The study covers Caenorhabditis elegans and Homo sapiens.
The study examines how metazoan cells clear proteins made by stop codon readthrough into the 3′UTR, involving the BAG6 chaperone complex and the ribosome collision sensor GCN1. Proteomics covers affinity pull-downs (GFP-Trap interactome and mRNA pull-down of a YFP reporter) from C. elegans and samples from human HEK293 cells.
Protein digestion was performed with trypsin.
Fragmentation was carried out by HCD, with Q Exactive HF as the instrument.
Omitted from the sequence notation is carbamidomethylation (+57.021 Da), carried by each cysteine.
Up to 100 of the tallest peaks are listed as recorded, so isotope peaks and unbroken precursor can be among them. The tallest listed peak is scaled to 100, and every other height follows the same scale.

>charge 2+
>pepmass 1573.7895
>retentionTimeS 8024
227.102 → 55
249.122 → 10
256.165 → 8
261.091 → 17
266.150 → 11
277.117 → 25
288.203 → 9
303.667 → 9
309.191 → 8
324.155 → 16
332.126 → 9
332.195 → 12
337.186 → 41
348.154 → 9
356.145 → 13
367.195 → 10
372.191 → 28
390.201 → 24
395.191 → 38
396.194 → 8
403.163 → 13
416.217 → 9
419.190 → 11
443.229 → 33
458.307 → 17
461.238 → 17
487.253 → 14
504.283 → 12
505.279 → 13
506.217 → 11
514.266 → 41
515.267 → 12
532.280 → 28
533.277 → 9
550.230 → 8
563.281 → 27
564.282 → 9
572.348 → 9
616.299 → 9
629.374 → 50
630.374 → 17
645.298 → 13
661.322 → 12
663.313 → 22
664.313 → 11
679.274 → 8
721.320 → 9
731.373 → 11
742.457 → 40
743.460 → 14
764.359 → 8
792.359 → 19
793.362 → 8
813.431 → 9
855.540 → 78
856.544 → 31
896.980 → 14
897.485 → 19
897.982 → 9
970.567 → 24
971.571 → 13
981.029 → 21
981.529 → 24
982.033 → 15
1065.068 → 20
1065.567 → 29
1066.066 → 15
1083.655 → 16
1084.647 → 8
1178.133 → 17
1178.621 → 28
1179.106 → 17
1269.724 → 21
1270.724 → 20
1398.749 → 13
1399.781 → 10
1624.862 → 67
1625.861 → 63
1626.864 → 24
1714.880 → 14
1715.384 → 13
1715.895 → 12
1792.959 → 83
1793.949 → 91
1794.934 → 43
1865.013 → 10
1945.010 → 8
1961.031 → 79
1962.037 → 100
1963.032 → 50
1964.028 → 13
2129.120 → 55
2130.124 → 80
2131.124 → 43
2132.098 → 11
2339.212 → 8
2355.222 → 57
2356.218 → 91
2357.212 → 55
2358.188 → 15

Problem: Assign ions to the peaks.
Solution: [(227.102, "int EP"), (249.122, "a2"), (256.165, "int LAA"), (261.091, "int ME"), (266.150, "int PAP"), (277.117, "b2"), (288.203, "y2"), (324.155, "int PEP"), (332.126, "int AME"), (332.195, "int FLA"), (337.186, "int PAPA"), (356.145, "int EPE"), (372.191, "b3-H2O"), (390.201, "b3"), (395.191, "int PEPA"), (396.194, "int PEPA isotope"), (403.163, "int AAME"), (443.229, "b4-H2O"), (458.307, "y4"), (461.238, "b4"), (504.283, "a5"), (514.266, "b5-H2O"), (515.267, "b5-H2O isotope"), (532.280, "b5"), (563.281, "int PEPAPA"), (564.282, "int PEPAPA isotope"), (572.348, "y5"), (629.374, "y6"), (630.374, "y6 isotope"), (645.298, "b6-H2O"), (663.313, "b6"), (664.313, "b6 isotope"), (742.457, "y7"), (743.460, "y7 isotope"), (764.359, "a7"), (792.359, "b7"), (793.362, "b7 isotope"), (855.540, "y8"), (856.544, "y8 isotope"), (896.980, "y16(2+)"), (897.485, "y16(2+) isotope"), (897.982, "y16(2+) 2nd isotope"), (970.567, "y9"), (971.571, "y9 isotope"), (981.029, "y18(2+)"), (981.529, "y18(2+) isotope"), (982.033, "y18(2+) 2nd isotope"), (1065.068, "y20(2+)"), (1065.567, "y20(2+) isotope"), (1066.066, "y20(2+) 2nd isotope"), (1083.655, "y10"), (1178.133, "y22(2+)"), (1269.724, "y11"), (1270.724, "y11 isotope"), (1398.749, "y12"), (1624.862, "y14"), (1625.861, "y14 isotope"), (1626.864, "y14 2nd isotope"), (1792.959, "y16"), (1793.949, "y16 isotope"), (1961.031, "y18"), (1962.037, "y18 isotope"), (1963.032, "y18 2nd isotope"), (1964.028, "y18 3rd isotope"), (2129.120, "y20"), (2130.124, "y20 isotope"), (2131.124, "y20 2nd isotope"), (2355.222, "y22"), (2356.218, "y22 isotope"), (2357.212, "y22 2nd isotope")]

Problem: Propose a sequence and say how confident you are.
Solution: EFLAAMEPEPAPAPAPEEWLDILGNGLLR (confidence 0.99)

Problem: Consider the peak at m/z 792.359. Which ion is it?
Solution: The signal at m/z 792.359 corresponds to b7, namely the first 7 residues (EFLAAME), charge 1+.